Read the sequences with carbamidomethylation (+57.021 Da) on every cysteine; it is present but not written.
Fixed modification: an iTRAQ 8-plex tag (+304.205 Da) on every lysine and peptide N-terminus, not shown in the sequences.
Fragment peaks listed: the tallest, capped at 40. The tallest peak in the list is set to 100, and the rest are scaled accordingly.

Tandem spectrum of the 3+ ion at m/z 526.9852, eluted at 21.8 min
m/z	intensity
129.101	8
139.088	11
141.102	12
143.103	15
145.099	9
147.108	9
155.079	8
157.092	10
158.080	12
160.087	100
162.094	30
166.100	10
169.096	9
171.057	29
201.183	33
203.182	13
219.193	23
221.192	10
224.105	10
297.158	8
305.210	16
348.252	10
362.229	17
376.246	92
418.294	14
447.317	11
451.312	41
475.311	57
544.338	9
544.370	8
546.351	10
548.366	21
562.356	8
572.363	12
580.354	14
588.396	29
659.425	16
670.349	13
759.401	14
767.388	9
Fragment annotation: y1 (451.312) | y2 (580.354) | b1 (376.246) | b2 (475.311) | b3 (588.396) | a1 (348.252) | a2 (447.317) | cleaved tag (305.210)
Proposed sequence: AVIAPSGVEK - 90%
Modified residues: only the fixed ones | Precursor error: -16.7 ppm | Share of listed intensity explained: 34% | From protein: NADH dehydrogenase [ubiquinone] 1 beta subcomplex subunit 11, mitochondrial (Ndufb11, O09111) | Protein's organism: Mus musculus | Residues the ladder does not order: A4-V8

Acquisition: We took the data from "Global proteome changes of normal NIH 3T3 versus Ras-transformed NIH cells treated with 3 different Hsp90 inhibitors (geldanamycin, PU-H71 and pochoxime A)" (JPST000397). Biological source: Mus musculus. Sample conditions: material: cultured fibroblast cells; time: 24 h treatment; medium: DMEM with 10% fetal bovine serum; mixed in run: normal NIH-3T3 and Ras-transformed NIH-3T3 cells treated with vehicle (DMSO), geldanamycin, PU-H71 or pochoxime A. Digest: trypsin. MS used: TripleTOF 5600.